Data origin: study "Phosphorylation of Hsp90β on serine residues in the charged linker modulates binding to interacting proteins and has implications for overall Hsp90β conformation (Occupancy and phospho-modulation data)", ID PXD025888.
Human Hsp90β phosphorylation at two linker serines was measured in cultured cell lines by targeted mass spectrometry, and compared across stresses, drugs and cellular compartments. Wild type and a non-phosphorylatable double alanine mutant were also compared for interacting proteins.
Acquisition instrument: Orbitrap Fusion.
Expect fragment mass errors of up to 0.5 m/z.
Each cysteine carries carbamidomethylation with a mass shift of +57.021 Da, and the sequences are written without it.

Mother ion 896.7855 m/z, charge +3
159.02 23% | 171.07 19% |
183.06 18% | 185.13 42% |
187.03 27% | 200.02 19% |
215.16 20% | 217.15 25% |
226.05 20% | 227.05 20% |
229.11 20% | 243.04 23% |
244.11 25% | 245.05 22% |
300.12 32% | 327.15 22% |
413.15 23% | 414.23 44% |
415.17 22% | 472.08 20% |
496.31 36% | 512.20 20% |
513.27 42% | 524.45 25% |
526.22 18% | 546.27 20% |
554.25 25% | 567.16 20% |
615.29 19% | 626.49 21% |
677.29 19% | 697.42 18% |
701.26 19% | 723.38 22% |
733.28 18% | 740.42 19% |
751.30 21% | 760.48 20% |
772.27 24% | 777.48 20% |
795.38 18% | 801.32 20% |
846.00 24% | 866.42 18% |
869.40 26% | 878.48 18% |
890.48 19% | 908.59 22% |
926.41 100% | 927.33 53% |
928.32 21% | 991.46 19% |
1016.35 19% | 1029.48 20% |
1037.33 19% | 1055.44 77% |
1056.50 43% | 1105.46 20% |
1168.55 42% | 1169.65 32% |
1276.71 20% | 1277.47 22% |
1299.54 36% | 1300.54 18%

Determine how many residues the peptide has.
A total of 25 residues.

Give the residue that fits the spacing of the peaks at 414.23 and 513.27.
The gap is 99.04, which matches valine (V), residue mass 99.07.

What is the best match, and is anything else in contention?
TFDSLIQDALDGLMLEGENIVSAAR(+10)
Probability correct: 99%

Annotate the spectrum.
185.13 y1+, 327.15 y3+, 414.23 y4+, 496.31 b9++ or y5-NH3+, 513.27 y5+, 546.27 b5-H2O+, 677.29 b6+, 723.38 y7-NH3+, 740.42 y7+, 869.40 y8+, 926.41 y9+, 927.33 y9+ isotope, 991.46 b9+, 1055.44 y10+, 1056.50 y10+ isotope, 1168.55 y11+, 1169.65 y11+ isotope, 1299.54 y12+, 1300.54 y12+ isotope

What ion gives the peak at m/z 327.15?
The peak at m/z 327.15 is assigned to y3+, which represents the last 3 residues (AAR), charge 1+.